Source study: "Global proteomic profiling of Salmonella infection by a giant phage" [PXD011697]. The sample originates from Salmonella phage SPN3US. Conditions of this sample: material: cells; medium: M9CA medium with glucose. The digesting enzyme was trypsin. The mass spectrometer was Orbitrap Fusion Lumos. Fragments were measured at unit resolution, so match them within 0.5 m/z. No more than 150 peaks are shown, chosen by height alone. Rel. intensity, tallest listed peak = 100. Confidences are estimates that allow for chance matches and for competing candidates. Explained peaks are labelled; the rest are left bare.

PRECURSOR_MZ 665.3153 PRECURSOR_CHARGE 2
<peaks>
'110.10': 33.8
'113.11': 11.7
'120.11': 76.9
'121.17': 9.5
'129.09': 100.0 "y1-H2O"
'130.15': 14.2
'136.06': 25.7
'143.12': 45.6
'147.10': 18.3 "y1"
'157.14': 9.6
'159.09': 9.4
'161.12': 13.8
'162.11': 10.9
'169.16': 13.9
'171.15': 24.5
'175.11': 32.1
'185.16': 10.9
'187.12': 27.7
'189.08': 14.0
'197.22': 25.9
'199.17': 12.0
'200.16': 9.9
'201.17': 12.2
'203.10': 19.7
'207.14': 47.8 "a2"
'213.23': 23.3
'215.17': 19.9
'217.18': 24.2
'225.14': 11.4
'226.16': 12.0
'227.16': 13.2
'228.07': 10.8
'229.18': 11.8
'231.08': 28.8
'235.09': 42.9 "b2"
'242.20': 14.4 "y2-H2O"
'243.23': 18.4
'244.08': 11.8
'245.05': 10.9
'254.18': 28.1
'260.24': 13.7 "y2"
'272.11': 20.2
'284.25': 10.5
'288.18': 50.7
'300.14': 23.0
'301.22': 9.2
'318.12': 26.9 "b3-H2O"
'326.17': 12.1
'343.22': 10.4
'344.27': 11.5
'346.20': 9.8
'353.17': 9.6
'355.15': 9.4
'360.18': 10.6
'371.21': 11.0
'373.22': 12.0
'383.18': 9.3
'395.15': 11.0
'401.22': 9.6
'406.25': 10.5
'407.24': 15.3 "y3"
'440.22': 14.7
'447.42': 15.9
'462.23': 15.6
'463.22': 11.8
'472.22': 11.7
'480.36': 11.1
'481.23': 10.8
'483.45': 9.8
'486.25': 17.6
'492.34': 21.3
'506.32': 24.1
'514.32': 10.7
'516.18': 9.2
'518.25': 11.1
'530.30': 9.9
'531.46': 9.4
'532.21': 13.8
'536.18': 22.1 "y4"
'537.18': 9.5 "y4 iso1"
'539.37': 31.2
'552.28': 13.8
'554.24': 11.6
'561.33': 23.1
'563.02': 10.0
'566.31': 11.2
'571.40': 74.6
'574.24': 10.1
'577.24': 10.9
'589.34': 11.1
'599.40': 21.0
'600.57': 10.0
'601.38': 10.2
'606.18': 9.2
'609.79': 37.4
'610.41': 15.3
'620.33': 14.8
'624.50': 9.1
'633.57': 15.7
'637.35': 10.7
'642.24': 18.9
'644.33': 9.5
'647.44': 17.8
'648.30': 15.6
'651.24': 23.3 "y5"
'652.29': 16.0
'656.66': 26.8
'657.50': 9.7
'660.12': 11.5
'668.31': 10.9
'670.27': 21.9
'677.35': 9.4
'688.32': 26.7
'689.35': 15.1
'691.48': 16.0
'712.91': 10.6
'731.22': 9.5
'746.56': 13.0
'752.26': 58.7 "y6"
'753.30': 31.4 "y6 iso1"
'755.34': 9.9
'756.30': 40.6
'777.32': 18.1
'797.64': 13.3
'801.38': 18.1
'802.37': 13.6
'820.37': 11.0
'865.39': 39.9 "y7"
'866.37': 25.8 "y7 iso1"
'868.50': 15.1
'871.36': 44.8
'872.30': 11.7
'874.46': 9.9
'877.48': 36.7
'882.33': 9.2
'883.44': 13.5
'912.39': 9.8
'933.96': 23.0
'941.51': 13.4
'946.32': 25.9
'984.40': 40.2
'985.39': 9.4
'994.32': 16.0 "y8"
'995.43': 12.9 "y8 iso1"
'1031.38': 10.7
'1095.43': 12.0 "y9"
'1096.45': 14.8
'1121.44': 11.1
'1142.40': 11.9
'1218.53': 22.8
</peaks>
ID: FSTELTDEM(+15.99)IK 0.99
Modified residues: oxidation on M9; Elemental formula: C57H92N12O22S; Precursor mass error: -0.7 ppm; Intensity explained: 19%; Bonds covered: 9 of 10; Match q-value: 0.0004